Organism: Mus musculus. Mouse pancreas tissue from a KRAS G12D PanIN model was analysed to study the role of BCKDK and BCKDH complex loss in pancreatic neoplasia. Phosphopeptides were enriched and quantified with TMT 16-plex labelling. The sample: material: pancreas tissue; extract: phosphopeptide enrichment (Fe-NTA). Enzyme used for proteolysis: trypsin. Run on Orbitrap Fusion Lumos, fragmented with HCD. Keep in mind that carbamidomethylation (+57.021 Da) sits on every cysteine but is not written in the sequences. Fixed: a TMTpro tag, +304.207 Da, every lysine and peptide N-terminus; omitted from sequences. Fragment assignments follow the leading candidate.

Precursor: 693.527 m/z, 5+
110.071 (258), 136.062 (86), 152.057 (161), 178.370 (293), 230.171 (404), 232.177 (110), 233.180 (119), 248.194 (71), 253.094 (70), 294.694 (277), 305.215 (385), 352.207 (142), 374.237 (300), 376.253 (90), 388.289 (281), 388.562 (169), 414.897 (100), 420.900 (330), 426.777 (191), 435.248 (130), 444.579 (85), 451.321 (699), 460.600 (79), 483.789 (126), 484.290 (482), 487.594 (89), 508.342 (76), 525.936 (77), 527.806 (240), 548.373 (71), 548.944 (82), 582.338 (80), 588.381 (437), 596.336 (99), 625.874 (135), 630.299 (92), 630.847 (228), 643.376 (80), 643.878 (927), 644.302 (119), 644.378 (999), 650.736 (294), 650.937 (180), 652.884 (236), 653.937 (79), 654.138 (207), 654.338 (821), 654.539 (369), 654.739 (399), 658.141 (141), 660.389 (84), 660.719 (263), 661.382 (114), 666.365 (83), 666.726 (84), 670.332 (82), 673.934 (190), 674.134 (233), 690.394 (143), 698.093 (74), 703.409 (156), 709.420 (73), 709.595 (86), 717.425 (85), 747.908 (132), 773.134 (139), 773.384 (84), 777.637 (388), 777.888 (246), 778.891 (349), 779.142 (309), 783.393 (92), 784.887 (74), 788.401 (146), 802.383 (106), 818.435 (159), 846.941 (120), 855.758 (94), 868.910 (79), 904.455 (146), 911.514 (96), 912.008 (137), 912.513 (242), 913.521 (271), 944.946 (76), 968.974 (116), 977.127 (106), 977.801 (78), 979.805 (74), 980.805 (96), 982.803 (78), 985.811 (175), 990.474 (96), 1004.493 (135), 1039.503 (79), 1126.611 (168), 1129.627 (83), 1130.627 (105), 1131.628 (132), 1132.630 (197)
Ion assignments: {"110.071": "imm H", "294.694": "y2^2", "305.215": "whole tag", "352.207": "y3^2", "426.777": "b2^2", "451.321": "y1", "460.600": "y6^3", "484.290": "b3^2", "527.806": "b4^2", "588.381": "y2", "596.336": "b5^2", "625.874": "y5^2", "630.847": "b6-H3PO4^2", "666.365": "b7-H3PO4^2", "673.934": "p-H3PO4^5", "674.134": "p-H3PO4^5 isotope", "690.394": "y6^2", "703.409": "y3", "747.908": "y7^2", "788.401": "b9-H3PO4^2", "818.435": "y4", "846.941": "y9-H3PO4^2", "904.455": "y10-H3PO4^2", "968.974": "y11-H3PO4^2", "1004.493": "y12-H3PO4^2"}
Top hit: KDDSHS(ph)AEDS(ph)EDEKDDHK (99%)
Calculated monoisotopic mass: 3462.5972 Da | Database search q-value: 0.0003 | Taxon: Mus musculus